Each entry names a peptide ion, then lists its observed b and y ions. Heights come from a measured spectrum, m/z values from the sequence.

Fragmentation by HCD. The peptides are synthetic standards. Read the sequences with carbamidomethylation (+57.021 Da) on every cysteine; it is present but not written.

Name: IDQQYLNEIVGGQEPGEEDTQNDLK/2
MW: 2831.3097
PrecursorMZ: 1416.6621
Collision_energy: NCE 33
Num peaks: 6
260.20 229 y2
357.18 291 b3
648.30 403 b5
718.37 318 y6
1245.56 999 y11
1616.70 508 y15

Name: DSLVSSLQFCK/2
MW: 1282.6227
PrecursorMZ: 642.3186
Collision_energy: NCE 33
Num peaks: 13
147.11 186 y1
203.07 184 b2
307.14 266 y2
316.15 326 b3
415.22 72 b4
454.21 342 y3
502.25 21 b5
582.27 132 y4
695.35 112 y5
782.39 188 y6
869.42 999 y7
968.49 420 y8
1081.57 28 y9

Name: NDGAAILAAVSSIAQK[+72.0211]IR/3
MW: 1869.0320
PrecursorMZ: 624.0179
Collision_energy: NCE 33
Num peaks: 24
175.12 218 y1
230.08 227 b2
287.10 121 b3
288.20 151 y2
308.69 11 y4 2+
344.21 29 y5 2+
358.14 91 b4
400.75 13 y6 2+
429.17 106 b5
488.32 186 y3
542.26 124 b6
616.38 422 y4
655.34 102 b7
687.41 999 y5
726.38 134 b8
797.42 168 b9
800.50 271 y6
887.53 368 y7
896.48 56 b10
974.56 703 y8
1073.63 138 y9
1144.67 99 y10
1215.71 66 y11
1328.79 41 y12

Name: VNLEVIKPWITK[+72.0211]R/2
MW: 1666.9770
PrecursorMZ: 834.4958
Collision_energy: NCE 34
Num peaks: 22
175.12 202 y1
214.12 433 b2
327.20 182 b3
375.24 17 y2
436.75 41 y6 2+
456.25 344 b4
476.28 44 y3
500.80 52 y7 2+
555.31 106 b5
589.37 32 y4
606.88 12 y9 2+
668.40 21 b6
671.40 29 y10 2+
727.94 33 y11 2+
775.45 49 y5
784.96 23 y12 2+
872.50 999 y6
1000.59 387 y7
1113.68 352 y8
1212.75 194 y9
1341.79 128 y10
1454.87 43 y11

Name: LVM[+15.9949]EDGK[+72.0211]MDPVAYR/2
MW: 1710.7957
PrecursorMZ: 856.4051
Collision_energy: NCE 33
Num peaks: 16
175.12 236 y1
213.16 137 b2
338.18 115 y2
360.20 110 b3
409.22 184 y3
604.26 14 b5
605.34 999 y5
720.37 150 y6
750.33 14 y12 2+
851.41 241 y7
861.40 21 b7
1051.52 65 y8
1108.55 248 y9
1223.57 180 y10
1352.62 181 y11
1499.65 58 y12

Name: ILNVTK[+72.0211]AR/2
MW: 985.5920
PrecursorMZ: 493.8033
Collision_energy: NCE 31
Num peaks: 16
175.12 104 y1
227.18 282 b2
246.16 42 y2
274.16 15 y4 2+
323.70 12 y5 2+
341.22 152 b3
371.23 13 b6 2+
380.72 2 y6 2+
437.26 2 y7 2+
440.29 4 b4
446.27 117 y3
547.32 436 y4
646.39 238 y5
760.43 999 y6
812.49 1 b7
873.52 158 y7

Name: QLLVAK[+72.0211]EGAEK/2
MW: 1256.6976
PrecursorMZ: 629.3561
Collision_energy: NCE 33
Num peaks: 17
147.11 257 y1
242.15 248 b2
276.16 42 y2
347.19 44 y3
355.23 212 b3
367.19 22 y6 2+
402.71 18 y7 2+
404.21 274 y4
454.30 13 b4
456.26 57 b8 2+
533.26 261 y5
733.37 332 y6
804.41 999 y7
903.48 624 y8
1016.56 656 y9
1111.60 10 b10
1129.65 52 y10

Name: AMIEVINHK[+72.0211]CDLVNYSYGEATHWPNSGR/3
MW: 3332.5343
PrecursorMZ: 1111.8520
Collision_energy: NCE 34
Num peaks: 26
175.12 126 y1
203.08 201 b2
232.14 46 y2
316.17 135 b3
319.17 28 y3
427.21 49 y7 2+
445.21 196 b4
513.25 81 y9 2+
530.27 999 y5
544.28 89 b5
687.81 35 y12 2+
716.35 451 y6
853.41 234 y7
869.88 35 y15 2+
908.47 64 b8
936.95 64 b15 2+
954.45 165 y8
1025.49 175 y9
1108.58 77 b9
1154.53 105 y10
1211.56 309 y11
1241.07 152 b21 2+
1374.62 184 y12
1461.65 211 y13
1624.71 110 y14
1738.76 123 y15